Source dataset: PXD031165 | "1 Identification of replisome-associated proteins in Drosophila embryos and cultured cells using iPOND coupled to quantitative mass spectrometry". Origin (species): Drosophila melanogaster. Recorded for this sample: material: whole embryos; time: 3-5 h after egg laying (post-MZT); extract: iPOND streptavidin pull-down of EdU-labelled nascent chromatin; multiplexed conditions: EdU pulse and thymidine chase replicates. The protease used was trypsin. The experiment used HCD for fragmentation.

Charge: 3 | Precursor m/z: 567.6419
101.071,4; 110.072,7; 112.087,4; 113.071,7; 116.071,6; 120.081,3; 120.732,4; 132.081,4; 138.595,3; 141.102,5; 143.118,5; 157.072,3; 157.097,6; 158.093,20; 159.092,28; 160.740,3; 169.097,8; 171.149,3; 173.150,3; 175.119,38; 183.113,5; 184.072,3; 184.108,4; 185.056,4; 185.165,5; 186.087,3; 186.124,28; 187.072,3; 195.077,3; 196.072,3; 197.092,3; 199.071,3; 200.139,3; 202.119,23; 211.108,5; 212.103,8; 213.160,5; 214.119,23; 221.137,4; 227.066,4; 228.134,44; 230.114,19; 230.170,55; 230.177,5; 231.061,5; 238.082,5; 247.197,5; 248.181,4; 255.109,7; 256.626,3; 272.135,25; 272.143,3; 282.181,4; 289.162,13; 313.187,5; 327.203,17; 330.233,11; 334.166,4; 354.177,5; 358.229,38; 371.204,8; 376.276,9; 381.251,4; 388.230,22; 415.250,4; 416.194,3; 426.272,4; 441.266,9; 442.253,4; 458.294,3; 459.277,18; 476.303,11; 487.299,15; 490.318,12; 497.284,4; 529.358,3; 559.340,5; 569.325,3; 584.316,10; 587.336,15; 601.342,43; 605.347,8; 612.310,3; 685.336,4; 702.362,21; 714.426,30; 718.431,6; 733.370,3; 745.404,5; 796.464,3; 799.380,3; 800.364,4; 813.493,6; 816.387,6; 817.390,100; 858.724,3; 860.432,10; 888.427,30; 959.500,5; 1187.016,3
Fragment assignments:
175.119	y1
289.162	y2
388.230	y3
487.299	y4
601.342	y5
714.426	y6
813.493	y7
358.229	b1
459.277	b2
587.336	b3
702.362	b4
817.390	b5
888.427	b6
158.093	y1-17
272.135	y2-17
371.204	y3-17
584.316	y5-17
796.464	y7-17
441.266	b2-18
442.253	b2-17
569.325	b3-18
685.336	b4-17
799.380	b5-18
800.364	b5-17
330.233	a1
559.340	a3
860.432	a6
185.165	int(VL-28)
186.124	int(NV-28)
187.072	int(DA)
200.139	int(LN-28)
202.119	int(TQ-28)
212.103	int(TQ-18)
213.160	int(VL)
214.119	int(NV)
228.134	int(LN)
230.114	int(TQ)
231.061	int(DD)
313.187	int(NVV)
327.203	int(VLN)
426.272	int(VLNV)
101.071	imm Q
112.087	imm R-17
230.170	whole tag
Likeliest peptide: [+229.1629]-QTQDDAVLNVVNR - 0.99
Mods: a TMT 6/10/11-plex tag on the N-terminus | Molecular formula: C68[13C]4H122N21[15N]O25 | Theoretical neutral mass: 1699.9056 Da | Share of listed intensity explained: 73% | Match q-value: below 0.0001 | Species: Drosophila melanogaster | Residues whose order the peaks leave open: none